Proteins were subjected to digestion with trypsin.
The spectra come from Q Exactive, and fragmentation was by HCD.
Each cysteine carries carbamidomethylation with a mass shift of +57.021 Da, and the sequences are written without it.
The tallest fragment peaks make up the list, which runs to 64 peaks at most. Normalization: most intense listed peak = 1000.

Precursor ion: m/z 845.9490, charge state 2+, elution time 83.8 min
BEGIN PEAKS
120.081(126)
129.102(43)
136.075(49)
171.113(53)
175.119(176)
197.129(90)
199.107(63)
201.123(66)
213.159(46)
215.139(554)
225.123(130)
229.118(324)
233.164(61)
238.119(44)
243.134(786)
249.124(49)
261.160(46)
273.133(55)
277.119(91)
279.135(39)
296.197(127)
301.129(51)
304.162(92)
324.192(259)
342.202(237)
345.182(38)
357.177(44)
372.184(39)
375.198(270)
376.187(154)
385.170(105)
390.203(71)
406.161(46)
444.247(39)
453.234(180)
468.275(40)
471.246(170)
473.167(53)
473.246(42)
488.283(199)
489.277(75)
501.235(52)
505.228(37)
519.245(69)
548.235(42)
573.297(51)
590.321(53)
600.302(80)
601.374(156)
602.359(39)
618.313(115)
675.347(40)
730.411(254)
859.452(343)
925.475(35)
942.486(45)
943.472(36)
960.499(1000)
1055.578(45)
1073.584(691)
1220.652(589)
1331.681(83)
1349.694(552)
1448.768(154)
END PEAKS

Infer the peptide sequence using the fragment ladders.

The precursor sits at m/z 845.9490 with charge 2+, so the neutral mass is 1689.883 Da.

y series | from C-terminus | start H2O + H+ (19.018):
y1 175.119: +156.101 = R
y2 304.162: +129.043 = E
y3 375.198: +71.036 = A
y4 488.283: +113.085 = L/I
y6 730.411: +242.128 = a gap (could be E + L/I, or K + N, in either order)
y7 859.452: +129.041 = E
y8 960.499: +101.047 = T
y9 1073.584: +113.085 = L/I
y10 1220.652: +147.068 = F
y11 1349.694: +129.042 = E
y12 1448.768: +99.074 = V
From the final y ion to the whole peptide (MH+): 242.12 = a gap (could be E + L/I, or K + N, in either order)

With a proton (1.007) as the starting point, the b ladder from the N-terminus reads:
b2 243.134: +242.127 = a gap (could be E + L/I, or K + N, in either order)
b3 342.202: +99.068 = V
b4 471.246: +129.044 = E
b5 618.313: +147.067 = F

Result: <242.127>VEFLTE<242.128>LAER, incomplete where a mass is shown. L is written for L/I.

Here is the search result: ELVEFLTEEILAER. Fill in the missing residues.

- EL: calculated 242.127, observed 242.127
- EI: calculated 242.127, observed 242.128
Calculated mass 1689.883 Da; observed 1689.883 Da.

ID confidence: high
Fragment matches: {"y8": 960.499, "b2": 243.134, "y9": 1073.584, "y10": 1220.652, "a2": 215.139, "y11": 1349.694, "y7": 859.452, "internal-VE": 229.118, "y3": 375.198, "b3-H2O": 324.192, "y6": 730.411, "b3": 342.202, "y4": 488.283, "b4-H2O": 453.234, "y1": 175.119, "b4": 471.246, "internal-VEF": 376.187, "y12": 1448.768, "b2-H2O": 225.123, "F immonium": 120.081, "b5": 618.313, "y2": 304.162, "internal-EF": 277.119, "y11-H2O": 1331.681, "b5-H2O": 600.302, "internal-EFL": 390.203, "internal-VE-CO": 201.123, "internal-FL-CO": 233.164, "a5": 590.321, "internal-EF-CO": 249.124, "internal-LV": 213.159, "internal-FL": 261.160, "y9-H2O": 1055.578, "y8-H2O": 942.486, "y11++": 675.347, "b8-H2O": 943.472}